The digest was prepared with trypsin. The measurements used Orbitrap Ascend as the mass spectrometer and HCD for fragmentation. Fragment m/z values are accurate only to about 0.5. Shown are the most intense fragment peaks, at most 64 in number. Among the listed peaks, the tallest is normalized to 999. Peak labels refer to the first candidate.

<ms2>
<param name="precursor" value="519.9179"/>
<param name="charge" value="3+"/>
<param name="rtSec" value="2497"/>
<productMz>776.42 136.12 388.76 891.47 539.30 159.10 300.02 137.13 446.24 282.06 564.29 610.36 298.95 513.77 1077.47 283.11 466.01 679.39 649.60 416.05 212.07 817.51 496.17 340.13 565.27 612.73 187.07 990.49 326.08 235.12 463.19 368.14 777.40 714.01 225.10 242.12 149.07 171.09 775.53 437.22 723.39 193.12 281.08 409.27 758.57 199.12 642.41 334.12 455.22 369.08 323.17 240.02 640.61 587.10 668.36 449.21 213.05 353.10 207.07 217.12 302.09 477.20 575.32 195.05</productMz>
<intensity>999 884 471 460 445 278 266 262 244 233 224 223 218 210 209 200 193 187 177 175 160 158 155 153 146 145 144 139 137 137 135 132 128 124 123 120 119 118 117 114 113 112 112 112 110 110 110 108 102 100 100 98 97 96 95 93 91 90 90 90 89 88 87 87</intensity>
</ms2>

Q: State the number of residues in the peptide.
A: 14 amino acid residues.

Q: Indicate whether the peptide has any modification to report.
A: Yes, this peptide has a heavy SILAC label on K14.

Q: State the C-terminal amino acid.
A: K (lysine).

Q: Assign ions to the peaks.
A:
136.12	imm Y
171.09	b2
212.07	y2
323.17	y3-NH3
334.12	b3
340.13	y3
388.76	y7 2+
446.24	y8 2+
463.19	b4-H2O or y12 3+
477.20	y4
539.30	y10 2+
564.29	y5
612.73	y11 2+
679.39	y6
776.42	y7
777.40	y7 iso1
891.47	y8
990.49	y9
1077.47	y10

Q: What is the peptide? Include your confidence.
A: LGYFSVDPDSHQGK[+8.0142]
Confidence in the match: 99%
Lower-ranked matches: none close

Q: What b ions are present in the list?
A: b2 and b3.